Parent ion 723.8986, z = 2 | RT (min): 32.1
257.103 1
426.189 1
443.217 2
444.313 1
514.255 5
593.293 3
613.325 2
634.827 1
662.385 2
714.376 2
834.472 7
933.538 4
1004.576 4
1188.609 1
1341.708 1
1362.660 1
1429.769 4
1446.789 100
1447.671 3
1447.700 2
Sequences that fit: {"GKEQAVTASMAILK": "fairly confident, 90%"}
Monoisotopic mass: 1445.7912 Da
Backbone bonds with an ion: 6 of 13
Measured neutral mass: 1445.783 Da
Fragment annotation: 444.313 is y4 | 662.385 is y6 | 834.472 is y8 | 933.538 is y9 | 1004.576 is y10 | 443.217 is b4 | 514.255 is b5 | 613.325 is b6 | 714.376 is b7 | 426.189 is b4-NH3 | 1446.789 is prec

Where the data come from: The enzyme used for digestion was trypsin.